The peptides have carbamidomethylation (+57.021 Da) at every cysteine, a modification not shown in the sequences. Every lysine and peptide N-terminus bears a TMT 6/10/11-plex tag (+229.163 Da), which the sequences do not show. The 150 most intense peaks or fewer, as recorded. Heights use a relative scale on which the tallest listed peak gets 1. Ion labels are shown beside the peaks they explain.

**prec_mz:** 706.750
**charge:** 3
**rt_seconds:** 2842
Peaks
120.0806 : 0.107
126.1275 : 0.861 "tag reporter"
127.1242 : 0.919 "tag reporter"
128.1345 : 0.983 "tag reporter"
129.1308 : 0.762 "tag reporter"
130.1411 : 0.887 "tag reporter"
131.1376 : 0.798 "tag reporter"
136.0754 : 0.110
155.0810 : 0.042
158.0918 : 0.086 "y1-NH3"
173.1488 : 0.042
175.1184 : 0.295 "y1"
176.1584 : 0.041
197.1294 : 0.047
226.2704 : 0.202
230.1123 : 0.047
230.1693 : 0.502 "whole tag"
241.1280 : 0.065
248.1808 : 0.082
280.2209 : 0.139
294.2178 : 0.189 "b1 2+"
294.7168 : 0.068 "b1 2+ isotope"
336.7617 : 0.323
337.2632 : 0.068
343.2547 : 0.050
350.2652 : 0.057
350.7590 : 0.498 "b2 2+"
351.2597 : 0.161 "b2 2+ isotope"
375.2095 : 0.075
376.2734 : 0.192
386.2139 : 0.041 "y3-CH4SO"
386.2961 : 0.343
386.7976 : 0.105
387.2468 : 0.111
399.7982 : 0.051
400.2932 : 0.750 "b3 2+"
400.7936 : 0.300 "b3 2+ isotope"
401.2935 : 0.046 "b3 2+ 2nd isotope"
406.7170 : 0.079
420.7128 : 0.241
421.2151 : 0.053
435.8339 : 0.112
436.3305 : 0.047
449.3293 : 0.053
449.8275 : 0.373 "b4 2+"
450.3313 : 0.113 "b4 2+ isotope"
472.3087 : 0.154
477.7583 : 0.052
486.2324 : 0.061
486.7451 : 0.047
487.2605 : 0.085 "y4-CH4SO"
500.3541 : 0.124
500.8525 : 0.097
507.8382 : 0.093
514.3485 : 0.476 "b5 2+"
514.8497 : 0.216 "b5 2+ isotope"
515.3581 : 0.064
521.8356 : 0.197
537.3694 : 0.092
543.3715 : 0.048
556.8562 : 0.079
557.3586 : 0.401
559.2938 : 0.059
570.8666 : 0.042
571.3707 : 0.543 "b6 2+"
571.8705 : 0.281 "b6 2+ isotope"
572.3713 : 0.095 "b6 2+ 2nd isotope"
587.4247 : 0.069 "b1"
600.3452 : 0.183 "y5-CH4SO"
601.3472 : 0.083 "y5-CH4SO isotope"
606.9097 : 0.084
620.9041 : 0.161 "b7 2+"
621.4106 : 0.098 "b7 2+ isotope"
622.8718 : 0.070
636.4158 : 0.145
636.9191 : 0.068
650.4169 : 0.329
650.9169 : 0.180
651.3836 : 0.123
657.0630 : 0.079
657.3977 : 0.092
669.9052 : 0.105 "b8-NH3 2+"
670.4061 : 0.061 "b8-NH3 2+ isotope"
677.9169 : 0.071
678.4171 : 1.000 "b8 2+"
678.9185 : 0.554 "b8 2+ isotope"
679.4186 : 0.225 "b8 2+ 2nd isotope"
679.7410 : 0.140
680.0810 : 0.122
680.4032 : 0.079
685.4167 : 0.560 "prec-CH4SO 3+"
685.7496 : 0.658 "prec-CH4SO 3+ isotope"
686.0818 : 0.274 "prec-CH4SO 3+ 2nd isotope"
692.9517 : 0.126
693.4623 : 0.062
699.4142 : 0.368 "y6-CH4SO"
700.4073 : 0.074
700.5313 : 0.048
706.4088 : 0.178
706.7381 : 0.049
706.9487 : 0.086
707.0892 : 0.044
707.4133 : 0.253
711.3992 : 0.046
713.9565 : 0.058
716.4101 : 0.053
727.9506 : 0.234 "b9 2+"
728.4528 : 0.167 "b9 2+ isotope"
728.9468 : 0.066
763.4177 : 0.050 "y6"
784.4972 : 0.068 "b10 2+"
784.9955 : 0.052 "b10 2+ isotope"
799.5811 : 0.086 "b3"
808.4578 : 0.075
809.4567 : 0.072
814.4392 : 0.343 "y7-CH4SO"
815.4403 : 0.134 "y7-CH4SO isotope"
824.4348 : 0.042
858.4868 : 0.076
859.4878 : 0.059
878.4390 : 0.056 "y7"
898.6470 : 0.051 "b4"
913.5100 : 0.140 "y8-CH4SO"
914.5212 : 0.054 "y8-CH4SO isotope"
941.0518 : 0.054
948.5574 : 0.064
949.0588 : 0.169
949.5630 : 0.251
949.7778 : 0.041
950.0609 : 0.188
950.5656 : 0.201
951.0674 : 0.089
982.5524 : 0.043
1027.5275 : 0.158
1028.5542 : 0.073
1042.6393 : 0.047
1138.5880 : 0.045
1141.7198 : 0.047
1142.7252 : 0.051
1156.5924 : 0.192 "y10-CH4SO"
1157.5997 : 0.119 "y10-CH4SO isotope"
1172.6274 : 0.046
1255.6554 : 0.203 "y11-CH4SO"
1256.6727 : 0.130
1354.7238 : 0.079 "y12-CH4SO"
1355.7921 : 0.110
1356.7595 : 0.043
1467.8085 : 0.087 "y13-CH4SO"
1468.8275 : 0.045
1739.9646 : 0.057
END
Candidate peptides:
- KLVVENVDVLTQM(+15.99)R (confident, 99%)
Mods: oxidation on M13
Explained intensity: 64%
Cleavages seen: 11 of 13
Organism: Homo sapiens
Neutral mass: 2117.228 Da

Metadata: Sampled organism(s): Homo sapiens. Experimental condition: strain: SaOS-2; material: osteosarcoma cells; tmt mix: MST4 overexpression and empty vector control, three replicates each. The protein sample was treated with trypsin for digestion. Note that the data were acquired on Orbitrap Fusion with HCD fragmentation.